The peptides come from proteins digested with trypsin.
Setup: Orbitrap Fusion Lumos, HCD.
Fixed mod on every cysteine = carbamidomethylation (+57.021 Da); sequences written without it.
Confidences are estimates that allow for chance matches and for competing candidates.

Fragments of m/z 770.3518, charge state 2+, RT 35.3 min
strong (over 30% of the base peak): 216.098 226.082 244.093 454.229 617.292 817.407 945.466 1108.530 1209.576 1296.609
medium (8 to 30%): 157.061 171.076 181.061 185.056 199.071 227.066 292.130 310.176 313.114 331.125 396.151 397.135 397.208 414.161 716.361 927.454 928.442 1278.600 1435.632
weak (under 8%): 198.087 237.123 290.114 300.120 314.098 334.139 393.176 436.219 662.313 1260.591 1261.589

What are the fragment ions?
216.098 -> a2, 226.082 -> b2-H2O, 227.066 -> b2-NH3, 244.093 -> b2, 292.130 -> int YQ, 310.176 -> y2, 313.114 -> b3-H2O, 314.098 -> b3-NH3, 331.125 -> b3, 393.176 -> int TYQ, 397.208 -> y3, 414.161 -> b4-H2O, 436.219 -> y4-H2O, 454.229 -> y4, 617.292 -> y5, 716.361 -> y6, 817.407 -> y7, 927.454 -> y8-H2O, 928.442 -> y8-NH3, 945.466 -> y8, 1108.530 -> y9, 1209.576 -> y10, 1278.600 -> y11-H2O, 1296.609 -> y11

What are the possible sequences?
NESTYQTVYGSYK
Probability correct: 0.99

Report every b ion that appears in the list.
b2 and b3.

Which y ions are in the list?
y2, y3, y4, y5, y6, y7, y8, y9, y10 and y11.